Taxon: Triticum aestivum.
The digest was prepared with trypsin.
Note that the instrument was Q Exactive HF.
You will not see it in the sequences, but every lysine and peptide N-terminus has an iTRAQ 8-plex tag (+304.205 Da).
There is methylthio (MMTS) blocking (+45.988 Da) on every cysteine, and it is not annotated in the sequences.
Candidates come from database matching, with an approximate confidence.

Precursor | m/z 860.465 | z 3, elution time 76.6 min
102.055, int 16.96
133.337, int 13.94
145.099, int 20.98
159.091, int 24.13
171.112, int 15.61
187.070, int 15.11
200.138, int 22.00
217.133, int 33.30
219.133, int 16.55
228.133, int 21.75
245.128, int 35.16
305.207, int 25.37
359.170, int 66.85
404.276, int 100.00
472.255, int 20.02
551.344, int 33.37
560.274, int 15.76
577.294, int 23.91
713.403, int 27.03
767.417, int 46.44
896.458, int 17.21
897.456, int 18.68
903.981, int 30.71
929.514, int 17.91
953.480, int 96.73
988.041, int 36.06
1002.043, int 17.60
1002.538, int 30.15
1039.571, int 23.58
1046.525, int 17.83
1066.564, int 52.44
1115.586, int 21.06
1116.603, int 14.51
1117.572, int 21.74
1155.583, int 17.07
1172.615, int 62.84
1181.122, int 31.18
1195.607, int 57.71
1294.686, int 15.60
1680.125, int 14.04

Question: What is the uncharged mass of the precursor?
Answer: 2578.373 Da, obtained as 3 × (m/z − 1.00728).

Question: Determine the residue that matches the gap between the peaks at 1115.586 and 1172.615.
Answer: That is a gap of 57.029, so it matches glycine (G) (residue mass 57.021).

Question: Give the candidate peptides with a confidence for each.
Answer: VFTDEGLEVLGWRPVPFNLS
How sure: 0.99
Close rivals: none close

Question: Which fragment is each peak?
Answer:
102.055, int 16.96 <immonium E>
133.337, int 13.94 <?>
145.099, int 20.98 <?>
159.091, int 24.13 <immonium W>
171.112, int 15.61 <internal-GL>
187.070, int 15.11 <internal-EG>
200.138, int 22.00 <internal-NL-CO>
217.133, int 33.30 <internal-PF-CO>
219.133, int 16.55 <y2>
228.133, int 21.75 <internal-NL>
245.128, int 35.16 <internal-PF>
305.207, int 25.37 <?>
359.170, int 66.85 <internal-PFN>
404.276, int 100.00 <b1>
472.255, int 20.02 <internal-PFNL>
551.344, int 33.37 <b2>
560.274, int 15.76 <y5-NH3>
577.294, int 23.91 <y5>
713.403, int 27.03 <?>
767.417, int 46.44 <b4>
896.458, int 17.21 <b5>
897.456, int 18.68 <b5 13C>
903.981, int 30.71 <b13(2+)>
929.514, int 17.91 <y8>
953.480, int 96.73 <b6>
988.041, int 36.06 <?>
1002.043, int 17.60 <b15(2+)>
1002.538, int 30.15 <b15(2+) 13C>
1039.571, int 23.58 <?>
1046.525, int 17.83 <?>
1066.564, int 52.44 <b7>
1115.586, int 21.06 <y9>
1116.603, int 14.51 <?>
1117.572, int 21.74 <?>
1155.583, int 17.07 <y10-NH3>
1172.615, int 62.84 <y10>
1181.122, int 31.18 <b18(2+)>
1195.607, int 57.71 <b8>
1294.686, int 15.60 <b9>
1680.125, int 14.04 <?>

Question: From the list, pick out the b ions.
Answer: b1, b2, b4, b5, b6, b7, b8, b9, b13, b15 and b18.